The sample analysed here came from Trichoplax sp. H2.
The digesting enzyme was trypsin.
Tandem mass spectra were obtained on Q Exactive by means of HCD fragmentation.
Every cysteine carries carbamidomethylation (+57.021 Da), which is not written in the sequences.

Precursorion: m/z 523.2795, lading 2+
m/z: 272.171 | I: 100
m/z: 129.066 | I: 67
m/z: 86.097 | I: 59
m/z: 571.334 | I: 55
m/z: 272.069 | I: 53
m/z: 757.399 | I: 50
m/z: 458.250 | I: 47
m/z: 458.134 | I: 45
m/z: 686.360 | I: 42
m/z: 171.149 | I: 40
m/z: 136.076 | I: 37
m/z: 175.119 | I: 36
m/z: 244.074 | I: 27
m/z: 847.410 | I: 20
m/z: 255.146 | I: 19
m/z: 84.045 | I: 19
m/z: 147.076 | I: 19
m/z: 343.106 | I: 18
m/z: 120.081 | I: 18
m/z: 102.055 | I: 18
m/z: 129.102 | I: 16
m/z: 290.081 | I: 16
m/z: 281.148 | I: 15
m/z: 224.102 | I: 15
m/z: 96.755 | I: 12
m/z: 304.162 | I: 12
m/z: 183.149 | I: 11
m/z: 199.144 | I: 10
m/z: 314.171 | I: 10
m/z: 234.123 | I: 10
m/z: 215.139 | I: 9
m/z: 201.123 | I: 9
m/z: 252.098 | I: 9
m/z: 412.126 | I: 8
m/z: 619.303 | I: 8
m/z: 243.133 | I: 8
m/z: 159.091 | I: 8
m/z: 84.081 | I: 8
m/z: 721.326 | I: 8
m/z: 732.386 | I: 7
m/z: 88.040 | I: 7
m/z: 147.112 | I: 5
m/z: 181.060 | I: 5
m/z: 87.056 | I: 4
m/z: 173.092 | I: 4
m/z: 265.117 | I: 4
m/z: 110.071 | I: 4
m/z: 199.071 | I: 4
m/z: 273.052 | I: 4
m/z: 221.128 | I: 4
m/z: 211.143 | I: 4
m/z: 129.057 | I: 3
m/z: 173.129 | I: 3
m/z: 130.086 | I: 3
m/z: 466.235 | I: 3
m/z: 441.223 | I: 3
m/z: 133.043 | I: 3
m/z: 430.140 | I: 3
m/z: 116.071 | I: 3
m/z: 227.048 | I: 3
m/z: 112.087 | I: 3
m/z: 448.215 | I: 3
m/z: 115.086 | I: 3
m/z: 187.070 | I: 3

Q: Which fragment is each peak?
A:
y1: 175.119
y2: 304.162
y5: 619.303
y6: 732.386
y7: 847.410
b2: 199.144
b3: 314.171
a2: 171.149
imm. E-H2O: 84.045
imm. L/I: 86.097
imm. D: 88.040
imm. E: 102.055
imm. R-NH3: 112.087

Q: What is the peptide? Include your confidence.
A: VVDLLSDER
Confidence: 0.99

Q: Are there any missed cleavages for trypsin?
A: There are none.